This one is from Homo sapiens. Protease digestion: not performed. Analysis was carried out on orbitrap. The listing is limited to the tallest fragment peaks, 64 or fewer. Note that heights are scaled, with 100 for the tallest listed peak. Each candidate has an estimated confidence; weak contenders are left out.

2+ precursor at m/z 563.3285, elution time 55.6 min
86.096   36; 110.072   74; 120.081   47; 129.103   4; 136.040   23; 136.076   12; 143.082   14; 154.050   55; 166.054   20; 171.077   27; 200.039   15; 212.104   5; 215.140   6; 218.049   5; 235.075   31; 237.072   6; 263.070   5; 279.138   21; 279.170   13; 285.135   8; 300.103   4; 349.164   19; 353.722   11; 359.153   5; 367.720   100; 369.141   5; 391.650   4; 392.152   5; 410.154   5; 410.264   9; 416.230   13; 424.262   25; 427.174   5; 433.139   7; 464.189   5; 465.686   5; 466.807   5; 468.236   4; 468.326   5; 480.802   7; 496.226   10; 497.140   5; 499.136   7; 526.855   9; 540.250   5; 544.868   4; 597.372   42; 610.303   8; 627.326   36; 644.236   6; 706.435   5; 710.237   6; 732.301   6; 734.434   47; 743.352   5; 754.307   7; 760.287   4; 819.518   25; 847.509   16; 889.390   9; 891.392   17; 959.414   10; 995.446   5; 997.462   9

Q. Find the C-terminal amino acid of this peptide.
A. Methionine (M).

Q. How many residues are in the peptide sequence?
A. Length: 9 residues.

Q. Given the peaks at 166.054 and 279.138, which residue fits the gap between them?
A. That is a gap of 113.084, so it matches leucine or isoleucine (L/I) (residue mass 113.084).

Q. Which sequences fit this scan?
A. RIVVEHIIM(ox)
Confidence: 99%

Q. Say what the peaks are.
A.
166.054 y1
279.138 y2
468.326 b4
597.372 b5
734.434 b6
367.720 b6²⁺
847.509 b7
424.262 b7²⁺
480.802 b8²⁺
215.140 y2-CH4SO
706.435 a6
819.518 a7
86.096 Imm-L/I
110.072 Imm-H

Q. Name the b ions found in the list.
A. b4, b5, b6, b7 and b8.

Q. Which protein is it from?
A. Transmembrane protein 33 (TMEM33, P57088), residues 212 to 220.

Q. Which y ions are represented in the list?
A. y1 and y2.

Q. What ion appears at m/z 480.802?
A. Peak at m/z 480.802, assigned b8²⁺: the first 8 residues (RIVVEHII), charge 2+.